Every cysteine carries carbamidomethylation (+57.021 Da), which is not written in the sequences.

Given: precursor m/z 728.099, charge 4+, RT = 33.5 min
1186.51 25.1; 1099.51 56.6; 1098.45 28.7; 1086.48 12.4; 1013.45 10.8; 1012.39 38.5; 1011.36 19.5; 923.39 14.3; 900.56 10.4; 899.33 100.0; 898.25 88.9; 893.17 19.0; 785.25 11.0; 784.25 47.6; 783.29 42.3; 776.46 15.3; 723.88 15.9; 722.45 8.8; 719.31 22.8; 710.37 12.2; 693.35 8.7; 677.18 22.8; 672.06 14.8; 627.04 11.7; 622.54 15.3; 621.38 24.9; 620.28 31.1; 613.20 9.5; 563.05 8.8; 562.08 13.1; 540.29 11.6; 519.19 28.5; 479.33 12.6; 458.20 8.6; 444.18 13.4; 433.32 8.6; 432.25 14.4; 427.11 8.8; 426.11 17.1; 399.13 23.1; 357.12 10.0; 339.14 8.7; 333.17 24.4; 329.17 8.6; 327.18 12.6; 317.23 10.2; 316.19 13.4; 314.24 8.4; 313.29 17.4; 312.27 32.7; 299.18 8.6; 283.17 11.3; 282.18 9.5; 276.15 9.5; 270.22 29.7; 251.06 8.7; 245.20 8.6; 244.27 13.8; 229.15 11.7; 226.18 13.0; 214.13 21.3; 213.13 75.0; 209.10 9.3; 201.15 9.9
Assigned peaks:
m/z 312.27: y2
m/z 540.29: y4
m/z 229.15: b2
m/z 479.33: b4
m/z 1186.51: b10
m/z 201.15: a2
m/z 723.88: p-H2O⁴⁺
ID: LDLHPMVEHNTDSHHTAFTVSIDHR [90%]
Explained intensity: 9% | Bond coverage: 5 of 24 | Protein match: Riboflavin biosynthesis protein RibBA (ribBA, P17620) | Protein positions: 67-91 | Species: Bacillus subtilis | Neutral mass: 2908.367 Da

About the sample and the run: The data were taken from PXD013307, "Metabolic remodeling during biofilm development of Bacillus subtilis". Sampled organism(s): Bacillus subtilis subsp. subtilis NCIB 3610 = ATCC 6051 = DSM 10. Time-resolved study of metabolic remodeling during pellicle biofilm development in Bacillus subtilis, combining metabolomics, transcriptomics and proteomics. Biofilm cells were sampled at time points from 8 to 32 hours of growth; these runs are proteomic analyses of late biofilm time points. The digestion used trypsin. Precursors were fragmented using HCD. MS2 resolution: low (0.5 m/z tolerance).